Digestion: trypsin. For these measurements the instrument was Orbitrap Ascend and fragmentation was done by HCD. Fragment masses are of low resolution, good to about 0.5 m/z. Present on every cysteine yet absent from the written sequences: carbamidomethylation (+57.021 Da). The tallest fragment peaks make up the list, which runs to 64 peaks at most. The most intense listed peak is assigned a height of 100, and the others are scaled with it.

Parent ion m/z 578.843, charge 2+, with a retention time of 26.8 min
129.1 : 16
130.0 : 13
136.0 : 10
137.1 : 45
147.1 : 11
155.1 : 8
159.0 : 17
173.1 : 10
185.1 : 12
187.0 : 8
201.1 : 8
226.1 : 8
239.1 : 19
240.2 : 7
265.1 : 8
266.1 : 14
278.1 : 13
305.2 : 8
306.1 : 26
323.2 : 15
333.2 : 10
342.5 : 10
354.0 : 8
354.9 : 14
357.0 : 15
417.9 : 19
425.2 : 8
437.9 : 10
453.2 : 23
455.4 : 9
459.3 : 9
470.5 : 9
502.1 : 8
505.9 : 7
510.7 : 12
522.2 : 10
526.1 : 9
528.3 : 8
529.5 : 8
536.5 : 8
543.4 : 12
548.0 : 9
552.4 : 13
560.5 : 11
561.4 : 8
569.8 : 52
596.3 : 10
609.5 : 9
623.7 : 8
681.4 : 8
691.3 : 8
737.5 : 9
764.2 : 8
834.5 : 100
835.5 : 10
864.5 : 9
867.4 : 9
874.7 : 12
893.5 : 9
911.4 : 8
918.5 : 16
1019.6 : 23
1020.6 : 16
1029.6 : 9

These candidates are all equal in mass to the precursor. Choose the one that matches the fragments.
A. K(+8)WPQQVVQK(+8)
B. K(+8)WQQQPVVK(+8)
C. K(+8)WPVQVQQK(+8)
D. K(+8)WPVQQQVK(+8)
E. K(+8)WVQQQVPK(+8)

Answer: A
Number of matched b and y ions: 13 for A, 9 for B, 10 for C, 8 for D and 9 for E.

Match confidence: 99%
Ion assignments:
137.1  y(1)-H2O+
155.1  y(1)+
159.0  immonium W
305.2  b(2)-H2O+ or y(5)++
306.1  b(2)-NH3+
323.2  b(2)+
417.9  y(7)++
569.8  precursor-H2O++
609.5  y(5)+
737.5  y(6)+
834.5  y(7)+
835.5  y(7)+ M+1
874.7  b(7)+